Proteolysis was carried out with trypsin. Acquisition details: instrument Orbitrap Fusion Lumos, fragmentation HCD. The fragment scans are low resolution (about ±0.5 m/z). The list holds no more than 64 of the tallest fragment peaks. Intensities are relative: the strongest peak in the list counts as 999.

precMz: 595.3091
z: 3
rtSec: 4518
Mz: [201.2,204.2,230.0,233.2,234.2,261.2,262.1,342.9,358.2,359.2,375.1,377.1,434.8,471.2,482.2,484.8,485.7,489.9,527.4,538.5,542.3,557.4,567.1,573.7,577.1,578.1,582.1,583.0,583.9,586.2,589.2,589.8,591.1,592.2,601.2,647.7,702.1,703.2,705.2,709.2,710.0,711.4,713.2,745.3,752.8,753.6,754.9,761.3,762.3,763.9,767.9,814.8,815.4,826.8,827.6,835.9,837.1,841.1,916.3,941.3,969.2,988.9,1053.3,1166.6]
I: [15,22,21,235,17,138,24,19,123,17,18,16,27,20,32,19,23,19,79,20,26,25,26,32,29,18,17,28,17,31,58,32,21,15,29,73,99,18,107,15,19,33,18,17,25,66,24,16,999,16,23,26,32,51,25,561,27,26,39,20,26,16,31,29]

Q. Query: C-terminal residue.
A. Lysine, K.

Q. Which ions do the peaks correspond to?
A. y14++ or b13++ (762.3); y15++ (835.9); a2 (233.2); y3 or b2 (261.2); y4 (358.2); y7 (702.1); y9 (916.3); y8 (815.4); b5-NH3 (586.2); y6 (601.2); b7++ (434.8); b8 (969.2); y2 (204.2); y7 M+1 (703.2); y4 M+1 (359.2)

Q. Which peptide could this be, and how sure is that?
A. IFNDLQHTITGWPGGK (very high, 99%)